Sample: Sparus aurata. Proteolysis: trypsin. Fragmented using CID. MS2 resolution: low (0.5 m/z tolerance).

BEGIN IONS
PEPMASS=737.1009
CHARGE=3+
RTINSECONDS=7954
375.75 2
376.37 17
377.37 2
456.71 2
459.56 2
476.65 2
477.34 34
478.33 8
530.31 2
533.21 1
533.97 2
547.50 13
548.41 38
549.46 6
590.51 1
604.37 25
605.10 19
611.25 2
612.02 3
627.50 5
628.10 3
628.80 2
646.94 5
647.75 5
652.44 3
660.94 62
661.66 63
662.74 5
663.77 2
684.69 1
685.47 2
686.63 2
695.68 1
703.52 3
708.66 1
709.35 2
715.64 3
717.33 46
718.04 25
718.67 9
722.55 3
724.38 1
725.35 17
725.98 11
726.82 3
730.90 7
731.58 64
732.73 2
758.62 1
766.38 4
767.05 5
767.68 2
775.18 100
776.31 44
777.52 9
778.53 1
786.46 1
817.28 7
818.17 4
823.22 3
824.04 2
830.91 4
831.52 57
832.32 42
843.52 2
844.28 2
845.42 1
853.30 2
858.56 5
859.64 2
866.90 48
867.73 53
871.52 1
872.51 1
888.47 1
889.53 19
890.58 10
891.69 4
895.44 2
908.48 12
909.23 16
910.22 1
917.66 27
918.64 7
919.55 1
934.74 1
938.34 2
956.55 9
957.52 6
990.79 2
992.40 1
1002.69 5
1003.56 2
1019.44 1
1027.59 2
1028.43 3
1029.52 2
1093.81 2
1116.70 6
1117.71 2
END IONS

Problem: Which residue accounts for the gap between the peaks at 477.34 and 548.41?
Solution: The gap comes to 71.07. The residue that fits is alanine (A), residue mass 71.04.

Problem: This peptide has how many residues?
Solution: A total of 16 residues.

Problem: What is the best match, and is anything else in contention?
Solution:
  (tmt)-EVNITGLHNILDIATK(tmt) - 0.99

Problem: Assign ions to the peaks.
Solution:
ion	m/z
y1	376.37
y2	477.34
y3	548.41
y4	661.66
y6	889.53
y7	1002.69
y8	1116.70
y9^2	627.50
b7	956.55
b8^2	547.50
b9^2	604.37
b10^2	660.94
b11^2	717.33
b12^2	775.18
b13^2	831.52
b14^2	866.90
b15^2	917.66
b15-18^2	908.48
y1+i	377.37
y2+i	478.33
y3+i	549.46
y4+i	662.74
y6+i	890.58
b7+i	957.52
y7+i	1003.56
y8+i	1117.71

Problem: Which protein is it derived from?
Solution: L-threonine 3-dehydrogenase, mitochondrial (LOC115577350, A0A671YXP3), residues 177 to 192.

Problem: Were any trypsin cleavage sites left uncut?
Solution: No.

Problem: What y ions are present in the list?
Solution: y1, y2, y3, y4, y6, y7, y8 and y9.

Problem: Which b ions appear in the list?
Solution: b7, b8, b9, b10, b11, b12, b13, b14 and b15.